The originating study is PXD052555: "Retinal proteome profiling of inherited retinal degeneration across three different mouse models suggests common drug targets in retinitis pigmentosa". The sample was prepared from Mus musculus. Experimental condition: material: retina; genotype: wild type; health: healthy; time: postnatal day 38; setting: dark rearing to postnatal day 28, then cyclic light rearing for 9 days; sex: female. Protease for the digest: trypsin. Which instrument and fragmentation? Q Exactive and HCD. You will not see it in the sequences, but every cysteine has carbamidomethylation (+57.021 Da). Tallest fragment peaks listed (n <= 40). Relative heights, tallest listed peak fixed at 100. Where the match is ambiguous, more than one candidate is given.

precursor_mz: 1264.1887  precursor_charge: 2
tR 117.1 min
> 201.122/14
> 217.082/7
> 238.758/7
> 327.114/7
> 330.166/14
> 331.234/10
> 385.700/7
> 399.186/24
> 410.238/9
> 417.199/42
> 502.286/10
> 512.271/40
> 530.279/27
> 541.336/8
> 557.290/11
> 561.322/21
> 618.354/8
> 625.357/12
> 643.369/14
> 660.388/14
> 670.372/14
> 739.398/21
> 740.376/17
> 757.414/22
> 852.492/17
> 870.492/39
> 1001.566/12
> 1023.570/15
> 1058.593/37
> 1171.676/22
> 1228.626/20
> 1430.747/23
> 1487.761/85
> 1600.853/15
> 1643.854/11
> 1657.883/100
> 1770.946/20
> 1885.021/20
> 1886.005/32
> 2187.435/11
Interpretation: SITDIINIGIGGSDLGPLMVTEALK
Probability: 0.99
Precursor error: +0.5 ppm | Cleavages seen: 15 of 24 | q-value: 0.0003 | Observed mass: 2526.363 Da | Order not shown by the fragments: S1-I2, T3-D4, G12-D14, P17-M19, T21-E22, A23-K25
Assigned peaks:
> 201.122/14 b2
> 217.082/7 internal TD
> 238.758/7 ?
> 327.114/7 ?
> 330.166/14 internal ITD
> 331.234/10 y3
> 385.700/7 ?
> 399.186/24 b4-H2O
> 410.238/9 ?
> 417.199/42 b4
> 502.286/10 a5
> 512.271/40 b5-H2O
> 530.279/27 b5
> 541.336/8 ?
> 557.290/11 ?
> 561.322/21 y5
> 618.354/8 ?
> 625.357/12 b6-H2O
> 643.369/14 b6
> 660.388/14 y6
> 670.372/14 ?
> 739.398/21 b7-H2O
> 740.376/17 b7-NH3
> 757.414/22 b7
> 852.492/17 b8-H2O
> 870.492/39 b8
> 1001.566/12 y9
> 1023.570/15 b10-NH3
> 1058.593/37 y10
> 1171.676/22 y11
> 1228.626/20 ?
> 1430.747/23 y14
> 1487.761/85 y15
> 1600.853/15 y16
> 1643.854/11 ?
> 1657.883/100 y17
> 1770.946/20 y18
> 1885.021/20 y19
> 1886.005/32 ?
> 2187.435/11 ?